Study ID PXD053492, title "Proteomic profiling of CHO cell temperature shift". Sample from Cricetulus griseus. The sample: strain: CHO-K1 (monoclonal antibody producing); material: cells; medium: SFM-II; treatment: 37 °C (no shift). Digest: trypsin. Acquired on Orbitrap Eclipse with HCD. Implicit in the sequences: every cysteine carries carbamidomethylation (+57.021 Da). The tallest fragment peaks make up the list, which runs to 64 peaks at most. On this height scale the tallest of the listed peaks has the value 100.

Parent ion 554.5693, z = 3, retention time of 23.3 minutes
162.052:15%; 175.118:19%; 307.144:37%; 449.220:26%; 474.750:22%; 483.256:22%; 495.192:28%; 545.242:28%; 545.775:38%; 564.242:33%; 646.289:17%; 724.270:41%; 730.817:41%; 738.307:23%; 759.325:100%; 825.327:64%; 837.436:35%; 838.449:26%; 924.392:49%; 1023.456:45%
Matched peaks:
y2: 307.144
y4: 449.220
y5: 564.242
y6: 724.270
y7: 825.327
y8: 924.392
y9: 1023.456
y13++: 730.817
y14++: 759.325
b8: 738.307
First choice: GSGGNEHVVTCDAACK, probability 99%
Modified residues: only the fixed ones
Molecular formula: C64H104N22O26S2
Calculated mass: 1660.6934 Da
Intensity explained: 65%
Bonds covered: 9 of 15
Precursor neutral mass: 1660.686 Da
Order taken from the database: G1-S2, G4-H7, C15-K16